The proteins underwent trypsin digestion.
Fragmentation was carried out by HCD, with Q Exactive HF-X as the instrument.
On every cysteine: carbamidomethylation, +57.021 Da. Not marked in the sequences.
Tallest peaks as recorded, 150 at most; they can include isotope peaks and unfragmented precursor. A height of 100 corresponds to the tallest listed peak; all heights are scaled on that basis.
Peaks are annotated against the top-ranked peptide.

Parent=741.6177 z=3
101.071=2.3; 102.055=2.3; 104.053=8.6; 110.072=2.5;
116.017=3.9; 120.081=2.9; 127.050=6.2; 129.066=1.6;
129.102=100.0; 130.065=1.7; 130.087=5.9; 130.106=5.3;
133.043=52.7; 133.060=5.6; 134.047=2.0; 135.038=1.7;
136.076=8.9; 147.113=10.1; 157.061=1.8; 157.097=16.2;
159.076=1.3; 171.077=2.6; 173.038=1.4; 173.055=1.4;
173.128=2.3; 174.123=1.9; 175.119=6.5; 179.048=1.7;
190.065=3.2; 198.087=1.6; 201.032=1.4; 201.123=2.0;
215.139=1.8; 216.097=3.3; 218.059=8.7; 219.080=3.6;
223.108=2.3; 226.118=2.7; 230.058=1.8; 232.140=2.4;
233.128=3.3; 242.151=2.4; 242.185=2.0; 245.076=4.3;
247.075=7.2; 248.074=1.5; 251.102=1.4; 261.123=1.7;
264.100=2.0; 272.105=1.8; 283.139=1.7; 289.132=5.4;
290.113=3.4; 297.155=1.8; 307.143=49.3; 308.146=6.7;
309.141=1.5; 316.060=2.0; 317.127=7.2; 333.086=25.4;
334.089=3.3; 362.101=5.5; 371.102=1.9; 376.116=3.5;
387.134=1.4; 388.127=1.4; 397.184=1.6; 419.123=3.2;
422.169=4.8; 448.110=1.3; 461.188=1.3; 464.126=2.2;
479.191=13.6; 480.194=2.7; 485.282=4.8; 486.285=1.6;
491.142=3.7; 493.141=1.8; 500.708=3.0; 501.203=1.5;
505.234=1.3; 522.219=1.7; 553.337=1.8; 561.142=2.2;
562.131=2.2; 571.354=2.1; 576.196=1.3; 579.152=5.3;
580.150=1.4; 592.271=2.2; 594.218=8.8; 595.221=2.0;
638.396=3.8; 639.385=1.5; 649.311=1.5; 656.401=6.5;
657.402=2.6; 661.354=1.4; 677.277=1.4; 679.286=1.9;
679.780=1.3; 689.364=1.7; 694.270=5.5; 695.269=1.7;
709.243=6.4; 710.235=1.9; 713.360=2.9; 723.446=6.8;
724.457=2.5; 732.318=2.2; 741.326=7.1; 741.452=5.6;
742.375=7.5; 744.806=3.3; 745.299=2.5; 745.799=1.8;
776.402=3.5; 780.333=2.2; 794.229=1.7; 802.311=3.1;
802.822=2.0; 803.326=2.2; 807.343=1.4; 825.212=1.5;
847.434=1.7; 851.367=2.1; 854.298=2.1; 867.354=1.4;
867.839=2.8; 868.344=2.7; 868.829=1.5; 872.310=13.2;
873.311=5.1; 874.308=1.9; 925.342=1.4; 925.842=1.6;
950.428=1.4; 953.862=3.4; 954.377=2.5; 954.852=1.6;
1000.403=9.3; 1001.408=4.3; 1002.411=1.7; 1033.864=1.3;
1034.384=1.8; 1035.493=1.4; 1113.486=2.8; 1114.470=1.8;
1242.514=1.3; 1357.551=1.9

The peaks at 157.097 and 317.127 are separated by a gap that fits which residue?
Gap of 160.030 observed, consistent with residue mass 160.031 for cysteine (C) with carbamidomethylation.

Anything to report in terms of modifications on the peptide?
The answer is yes: deamidation on N17.

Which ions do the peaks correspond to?
m/z 102.055: immonium E
m/z 104.053: immonium M
m/z 129.102: a2
m/z 130.087: y1-NH3
m/z 130.106: a2 M+1
m/z 133.043: immonium C(cam)
m/z 134.047: immonium C(cam) M+1
m/z 136.076: immonium Y
m/z 147.113: y1
m/z 157.097: b2
m/z 173.055: internal-GD
m/z 190.065: internal-CG-CO
m/z 218.059: internal-CG
m/z 219.080: internal-DM-CO
m/z 242.185: internal-IK
m/z 245.076: internal-DE
m/z 247.075: internal-DM
m/z 289.132: a3
m/z 290.113: y2-NH3
m/z 307.143: y2
m/z 308.146: y2 M+1
m/z 317.127: b3
m/z 333.086: internal-CGD
m/z 334.089: internal-CGD M+1
m/z 362.101: internal-DMD
m/z 376.116: internal-MDE
m/z 419.123: internal-GDMD
m/z 422.169: y3
m/z 448.110: internal-DGN(deam)C
m/z 464.126: internal-CGDM
m/z 479.191: y4
m/z 480.194: y4 M+1
m/z 491.142: internal-DMDE
m/z 493.141: internal-DMDM
m/z 500.708: y8++
m/z 522.219: internal-KYDD
m/z 594.218: y5
m/z 595.221: y5 M+1
m/z 679.286: y11++
m/z 709.243: y6
m/z 744.806: y12++
m/z 802.311: y13++
m/z 854.298: y7-H2O
m/z 867.839: y14++
m/z 868.344: y14++ M+1
m/z 872.310: y7
m/z 873.311: y7 M+1
m/z 874.308: y7 M+2
m/z 925.342: y15++
m/z 925.842: y15++ M+1
m/z 953.862: y16++
m/z 1000.403: y8
m/z 1001.408: y8 M+1
m/z 1002.411: y8 M+2
m/z 1033.864: y17++
m/z 1113.486: y9
m/z 1242.514: y10
m/z 1357.551: y11

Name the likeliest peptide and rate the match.
GVCGDMDMDEIKYDDGN(deam)CK (high, 99%)

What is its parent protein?
Receptor-like protein kinase FERONIA (FER, Q9SCZ4), residues 823 to 841 (not unique: other genes encoding it, 4).

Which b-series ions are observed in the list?
b2 and b3.

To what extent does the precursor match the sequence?
The computed m/z is 741.6163; the error is therefore +1.8 ppm.

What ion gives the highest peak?
For m/z 129.102, the assignment is a2: the first 2 residues (GV), charge 1+, minus CO.